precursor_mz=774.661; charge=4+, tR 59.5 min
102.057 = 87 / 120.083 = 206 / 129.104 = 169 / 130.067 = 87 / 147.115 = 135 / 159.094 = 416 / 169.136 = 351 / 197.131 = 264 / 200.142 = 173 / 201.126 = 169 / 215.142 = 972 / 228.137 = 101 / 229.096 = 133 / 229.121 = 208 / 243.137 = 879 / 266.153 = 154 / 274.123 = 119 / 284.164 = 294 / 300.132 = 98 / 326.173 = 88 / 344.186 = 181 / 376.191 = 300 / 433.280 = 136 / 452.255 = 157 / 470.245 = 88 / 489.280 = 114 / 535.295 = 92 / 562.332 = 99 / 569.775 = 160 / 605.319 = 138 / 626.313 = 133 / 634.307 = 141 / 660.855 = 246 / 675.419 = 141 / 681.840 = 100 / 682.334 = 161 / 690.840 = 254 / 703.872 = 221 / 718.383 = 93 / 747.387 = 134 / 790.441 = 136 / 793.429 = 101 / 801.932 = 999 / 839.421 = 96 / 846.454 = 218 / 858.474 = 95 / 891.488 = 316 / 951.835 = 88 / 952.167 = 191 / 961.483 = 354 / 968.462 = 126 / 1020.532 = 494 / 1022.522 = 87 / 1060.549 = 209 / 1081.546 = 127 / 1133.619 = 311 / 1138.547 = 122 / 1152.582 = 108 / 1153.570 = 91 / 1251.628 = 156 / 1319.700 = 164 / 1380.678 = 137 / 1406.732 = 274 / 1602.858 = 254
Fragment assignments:
- y1+ +K, 147.12
- y4+ +SAK, 433.28
- y7+ +DIE, 790.44
- y8+ +T, 891.49
- y9+ +E, 1020.53
- y10+ +L, 1133.62
- y11+ +W, 1319.70
- y12+ +S, 1406.73
- y12++, 703.87
- y14+ +PV, 1602.86
- y14++, 801.93
- y15++ +L, 858.47
- y25+++, 951.84
- b2+ +IE, 243.14
- b3+ +T, 344.19
- b7+, 839.42
- b8+ +E, 968.46
- b9+ +I, 1081.55
- b10+ +A, 1152.58
- b12+ +NN, 1380.68
- b12++, 690.84
- b13++ +L, 747.39
- y1-H2O+, 129.10
- b3-H2O+, 326.17
- b12-H2O++, 681.84
- b12-NH3++, 682.33
- a2+, 215.14
- internal PV-CO, 169.14
- internal PV, 197.13
- internal AK, 200.14
- internal DI-CO, 201.13
- internal NL, 228.14
- internal NN, 229.10
- internal DI, 229.12
- internal PVS-H2O, 266.15
- internal SW, 274.12
- internal PVS, 284.16
- internal ANN, 300.13
- internal PVSW, 470.25
- immonium E, 102.06
- immonium W, 159.09
- y25+++ M+1, 952.17
Best hit: IETLMNHEIANNLPVSWLETDIESAKK
Match confidence: firm
Alternative assignments: none
Mods: none; Formula: C136H219N35O45S; Monoisotopic mass: 3094.5645 Da; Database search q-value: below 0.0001; Neutral mass: 3094.615 Da

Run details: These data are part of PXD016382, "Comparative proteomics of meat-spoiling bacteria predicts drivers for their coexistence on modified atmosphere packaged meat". Conditions of this sample: material: bacterial cells; medium: meat simulation medium; time: exponential growth phase. Proteolysis: trypsin. Peptides were fragmented with HCD and the spectra were recorded on Q Exactive HF-X.